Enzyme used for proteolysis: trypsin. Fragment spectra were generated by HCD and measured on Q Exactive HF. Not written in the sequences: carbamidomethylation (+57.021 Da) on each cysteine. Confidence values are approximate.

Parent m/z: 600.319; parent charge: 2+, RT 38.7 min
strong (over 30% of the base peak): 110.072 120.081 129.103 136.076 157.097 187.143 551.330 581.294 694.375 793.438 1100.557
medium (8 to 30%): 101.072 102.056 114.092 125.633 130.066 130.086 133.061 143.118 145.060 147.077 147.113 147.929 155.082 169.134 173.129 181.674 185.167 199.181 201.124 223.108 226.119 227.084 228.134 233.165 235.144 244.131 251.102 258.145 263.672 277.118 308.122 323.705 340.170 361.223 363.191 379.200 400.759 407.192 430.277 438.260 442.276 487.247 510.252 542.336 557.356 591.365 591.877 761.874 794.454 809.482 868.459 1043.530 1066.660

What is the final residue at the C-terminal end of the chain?
K, that is, lysine.

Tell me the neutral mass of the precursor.
Neutral mass = 2 × (m/z − 1.00728) = 1198.623 Da.

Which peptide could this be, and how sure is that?
VGSYVLAFSEK
ID confidence: 0.99

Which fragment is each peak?
* 120.081 = imm F
* 136.076 = imm Y
* 694.375 = y6
* 129.103 = a2
* 157.097 = b2
* 793.438 = y7
* 581.294 = y5
* 1100.557 = y10
* 147.113 = y1
* 1043.530 = y9
* 223.108 = int SY-CO
* 251.102 = int SY
* 258.145 = y2-H2O
* 244.131 = b3
* 510.252 = y4
* 407.192 = b4
* 130.086 = y1-NH3
* 102.056 = imm E
* 145.060 = int GS
* 363.191 = y3
* 226.119 = b3-H2O
* 308.122 = int GSY